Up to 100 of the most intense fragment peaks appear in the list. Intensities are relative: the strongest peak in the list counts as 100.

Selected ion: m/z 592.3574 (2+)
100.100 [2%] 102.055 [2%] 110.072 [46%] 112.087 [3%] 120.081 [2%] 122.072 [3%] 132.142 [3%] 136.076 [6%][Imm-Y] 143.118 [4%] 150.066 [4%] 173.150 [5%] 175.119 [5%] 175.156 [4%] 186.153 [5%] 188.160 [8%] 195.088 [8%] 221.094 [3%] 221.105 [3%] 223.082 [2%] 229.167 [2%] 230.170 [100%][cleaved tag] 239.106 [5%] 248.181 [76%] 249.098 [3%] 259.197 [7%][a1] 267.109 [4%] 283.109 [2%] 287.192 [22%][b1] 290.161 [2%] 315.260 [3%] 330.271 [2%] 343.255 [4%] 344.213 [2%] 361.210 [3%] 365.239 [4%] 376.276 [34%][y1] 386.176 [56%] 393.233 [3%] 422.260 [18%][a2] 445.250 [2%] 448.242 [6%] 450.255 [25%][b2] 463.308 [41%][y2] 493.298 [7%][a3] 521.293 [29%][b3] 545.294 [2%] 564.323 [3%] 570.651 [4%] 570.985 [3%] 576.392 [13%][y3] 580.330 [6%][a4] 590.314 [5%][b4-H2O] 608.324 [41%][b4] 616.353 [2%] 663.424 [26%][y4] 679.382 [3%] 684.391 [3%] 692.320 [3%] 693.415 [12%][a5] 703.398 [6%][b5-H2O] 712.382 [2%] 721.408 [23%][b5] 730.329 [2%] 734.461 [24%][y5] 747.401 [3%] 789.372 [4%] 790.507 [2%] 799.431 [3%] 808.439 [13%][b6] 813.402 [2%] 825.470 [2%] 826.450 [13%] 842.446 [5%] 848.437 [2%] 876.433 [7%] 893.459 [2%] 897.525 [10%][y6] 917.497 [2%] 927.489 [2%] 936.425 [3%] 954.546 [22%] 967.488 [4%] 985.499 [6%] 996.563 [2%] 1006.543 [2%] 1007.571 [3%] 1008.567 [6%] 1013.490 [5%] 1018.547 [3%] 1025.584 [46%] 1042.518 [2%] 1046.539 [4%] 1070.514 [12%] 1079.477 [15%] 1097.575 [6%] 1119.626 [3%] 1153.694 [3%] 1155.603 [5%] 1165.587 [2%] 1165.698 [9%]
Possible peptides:
1. [+229.1629]-GYASISK[+229.1629], 99%
Mods: a TMT 6/10/11-plex tag on the N-terminus and a TMT 6/10/11-plex tag on K7; Calculated monoisotopic mass: 1182.7014 Da; Precursor error: -1.0 ppm; Precursor neutral mass: 1182.700 Da

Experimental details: Sample source (organism): Staphylococcus aureus. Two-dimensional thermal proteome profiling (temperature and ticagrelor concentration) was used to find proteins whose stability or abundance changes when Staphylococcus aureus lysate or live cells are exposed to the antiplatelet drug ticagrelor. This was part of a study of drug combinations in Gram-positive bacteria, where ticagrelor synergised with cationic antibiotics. Recorded for this sample: tmt mix: ticagrelor doses and temperatures (2D thermal proteome profiling). The protease here was trypsin. Source instrument: Q Exactive.